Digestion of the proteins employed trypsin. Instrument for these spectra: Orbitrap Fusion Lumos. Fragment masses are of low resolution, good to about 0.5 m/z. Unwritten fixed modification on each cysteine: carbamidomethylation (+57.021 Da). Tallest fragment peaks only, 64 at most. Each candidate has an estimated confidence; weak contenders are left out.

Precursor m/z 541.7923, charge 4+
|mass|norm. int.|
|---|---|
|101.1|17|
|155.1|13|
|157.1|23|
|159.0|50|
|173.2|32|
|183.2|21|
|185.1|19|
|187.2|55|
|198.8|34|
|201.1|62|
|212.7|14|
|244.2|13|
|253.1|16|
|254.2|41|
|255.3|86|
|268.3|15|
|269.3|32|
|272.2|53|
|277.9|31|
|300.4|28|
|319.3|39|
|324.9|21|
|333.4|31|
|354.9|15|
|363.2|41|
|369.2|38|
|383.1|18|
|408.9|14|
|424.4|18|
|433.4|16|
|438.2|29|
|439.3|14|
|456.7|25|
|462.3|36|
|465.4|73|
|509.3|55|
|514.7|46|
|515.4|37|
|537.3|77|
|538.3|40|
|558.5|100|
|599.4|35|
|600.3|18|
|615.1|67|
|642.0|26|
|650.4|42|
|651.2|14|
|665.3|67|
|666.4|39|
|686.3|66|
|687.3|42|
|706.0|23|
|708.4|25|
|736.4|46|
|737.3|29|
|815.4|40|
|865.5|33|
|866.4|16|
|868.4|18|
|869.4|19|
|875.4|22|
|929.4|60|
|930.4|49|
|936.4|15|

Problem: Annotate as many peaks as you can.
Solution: 363.2 -> y3; 462.3 -> y4; 599.4 -> y5; 300.4 -> y5++; 686.3 -> y6; 815.4 -> y7; 929.4 -> y8; 465.4 -> y8++; 558.5 -> y10++; 615.1 -> y11++; 650.4 -> y12++; 212.7 -> b4++; 537.3 -> b5; 269.3 -> b5++; 665.3 -> b6; 333.4 -> b6++; 736.4 -> b7; 865.5 -> b8; 433.4 -> b8++; 936.4 -> b9; 157.1 -> y1-H2O; 244.2 -> y2-H2O; 706.0 -> y13-H2O++; 253.1 -> b2-NH3; 708.4 -> a7; 424.4 -> b4 or b8-H2O++; 600.3 -> y5 isotope; 866.4 -> b8 isotope

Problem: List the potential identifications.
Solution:
#1 LRGPLQAEALSVNESHVTSR (very high)

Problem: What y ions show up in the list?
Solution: y3, y4, y5, y6, y7, y8, y10, y11 and y12.

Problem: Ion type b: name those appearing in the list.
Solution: b4, b5, b6, b7, b8 and b9.